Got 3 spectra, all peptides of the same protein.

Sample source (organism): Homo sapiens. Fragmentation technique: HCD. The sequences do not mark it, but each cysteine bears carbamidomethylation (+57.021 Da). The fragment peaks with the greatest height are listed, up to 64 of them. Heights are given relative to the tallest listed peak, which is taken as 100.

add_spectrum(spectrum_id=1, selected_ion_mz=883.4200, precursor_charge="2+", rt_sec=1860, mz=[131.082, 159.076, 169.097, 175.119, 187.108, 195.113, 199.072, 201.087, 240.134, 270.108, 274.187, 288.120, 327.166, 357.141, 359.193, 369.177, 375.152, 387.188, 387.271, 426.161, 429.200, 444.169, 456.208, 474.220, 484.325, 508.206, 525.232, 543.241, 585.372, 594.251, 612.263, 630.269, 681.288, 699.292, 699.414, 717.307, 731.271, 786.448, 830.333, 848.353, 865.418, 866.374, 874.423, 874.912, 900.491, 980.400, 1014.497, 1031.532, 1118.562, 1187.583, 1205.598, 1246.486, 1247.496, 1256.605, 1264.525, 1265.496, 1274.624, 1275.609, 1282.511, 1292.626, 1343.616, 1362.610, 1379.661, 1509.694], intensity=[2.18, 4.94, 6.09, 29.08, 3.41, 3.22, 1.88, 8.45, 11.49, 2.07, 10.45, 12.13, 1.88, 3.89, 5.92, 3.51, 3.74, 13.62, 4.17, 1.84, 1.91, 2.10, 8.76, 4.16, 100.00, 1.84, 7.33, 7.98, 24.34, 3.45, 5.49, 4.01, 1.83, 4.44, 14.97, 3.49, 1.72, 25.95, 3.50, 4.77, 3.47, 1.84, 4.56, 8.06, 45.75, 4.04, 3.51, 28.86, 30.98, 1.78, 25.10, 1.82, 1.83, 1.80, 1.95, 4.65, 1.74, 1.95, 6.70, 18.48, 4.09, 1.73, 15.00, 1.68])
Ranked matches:
  VSAESSSSMNSNTPLVR | very high, 99%
Ions assigned: y1+ 175.119, y2+ 274.187, y3+ 387.271, y4+ 484.325, y5+ 585.372, y6+ 699.414, y7+ 786.448, y8+ 900.491, y9+ 1031.532, y10+ 1118.562, y11+ 1205.598, y12+ 1292.626, y13+ 1379.661, b2+ 187.108, b4+ 387.188, b5+ 474.220, b10+ 980.400, b13+ 1282.511, y9-NH3+ 1014.497, y11-H2O+ 1187.583, y12-H2O+ 1274.624, y12-NH3+ 1275.609, b2-H2O+ 169.097, b3-H2O+ 240.134, b4-H2O+ 369.177, b5-H2O+ 456.208, b6-H2O+ 543.241, b7-H2O+ 630.269, b8-H2O+ 717.307, b9-H2O+ 848.353, b13-NH3+ 1265.496, a4+ 359.193, precursor-H2O++ 874.423, precursor-NH3++ 874.912, internal SA-CO 131.082, internal SA 159.076, internal AE 201.087, internal SAE-H2O 270.108, internal SAE 288.120, internal SAES 375.152

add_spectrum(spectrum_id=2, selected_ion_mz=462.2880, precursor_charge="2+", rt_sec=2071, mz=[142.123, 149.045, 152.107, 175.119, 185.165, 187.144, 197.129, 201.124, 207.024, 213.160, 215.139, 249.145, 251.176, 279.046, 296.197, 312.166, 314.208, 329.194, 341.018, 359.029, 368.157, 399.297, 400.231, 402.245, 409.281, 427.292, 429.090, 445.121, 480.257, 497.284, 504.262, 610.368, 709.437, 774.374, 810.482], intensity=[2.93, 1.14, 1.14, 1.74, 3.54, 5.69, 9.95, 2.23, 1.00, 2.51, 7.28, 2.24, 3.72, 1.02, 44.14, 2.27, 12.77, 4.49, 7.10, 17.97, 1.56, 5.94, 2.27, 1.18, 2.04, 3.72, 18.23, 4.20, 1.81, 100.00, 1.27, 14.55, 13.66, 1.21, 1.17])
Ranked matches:
  LTVLPAPGR | very high, 99%
Ions assigned: y1+ 175.119, y3+ 329.194, y4+ 400.231, y5+ 497.284, y5++ 249.145, y6+ 610.368, y7+ 709.437, y8+ 810.482, b2+ 215.139, b3+ 314.208, b4+ 427.292, y3-NH3+ 312.166, y5-NH3+ 480.257, b2-H2O+ 197.129, b3-H2O+ 296.197, b4-H2O+ 409.281, a2+ 187.144, a4+ 399.297, internal VL-CO 185.165, internal TV 201.124, internal VL 213.160

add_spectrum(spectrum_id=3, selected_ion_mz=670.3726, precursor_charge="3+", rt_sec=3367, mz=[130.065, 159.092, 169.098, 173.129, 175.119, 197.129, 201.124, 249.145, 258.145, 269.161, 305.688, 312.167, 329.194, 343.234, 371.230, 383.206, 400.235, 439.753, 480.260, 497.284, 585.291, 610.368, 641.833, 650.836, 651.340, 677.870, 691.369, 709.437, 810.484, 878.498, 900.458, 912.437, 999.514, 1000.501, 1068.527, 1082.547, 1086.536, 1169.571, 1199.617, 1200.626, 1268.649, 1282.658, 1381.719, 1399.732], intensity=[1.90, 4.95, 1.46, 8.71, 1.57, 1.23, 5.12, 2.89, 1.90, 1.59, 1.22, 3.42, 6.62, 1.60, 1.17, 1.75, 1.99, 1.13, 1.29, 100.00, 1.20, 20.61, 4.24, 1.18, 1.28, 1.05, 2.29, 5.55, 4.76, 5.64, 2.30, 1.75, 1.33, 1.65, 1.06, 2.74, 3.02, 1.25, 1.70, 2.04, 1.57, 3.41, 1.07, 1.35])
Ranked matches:
  SIGISFHSAWLTVLPAPGR | very high, 99%
Ions assigned: y1+ 175.119, y3+ 329.194, y4+ 400.235, y5+ 497.284, y5++ 249.145, y6+ 610.368, y6++ 305.688, y7+ 709.437, y8+ 810.484, b2+ 201.124, b3+ 258.145, b4+ 371.230, b9+ 900.458, b10+ 1086.536, b11+ 1199.617, b12++ 650.836, b13+ 1399.732, y3-NH3+ 312.167, y4-NH3+ 383.206, y5-NH3+ 480.260, b10-H2O+ 1068.527, b12-H2O+ 1282.658, b12-H2O++ 641.833, b13-H2O+ 1381.719, b13-H2O++ 691.369, a2+ 173.129, a4+ 343.234, internal PA 169.098, W immonium 159.092, b12++ iso1 651.340, b11+ iso1 1200.626

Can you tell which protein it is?
Fibroblast growth factor receptor 2 (FGFR2, P21802).

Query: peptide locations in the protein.
SIGISFHSAWLTVLPAPGR (347-365), LTVLPAPGR (357-365), VSAESSSSMNSNTPLVR (430-446).

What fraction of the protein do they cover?
The coverage comes to 36 of 821 residues, or 4%.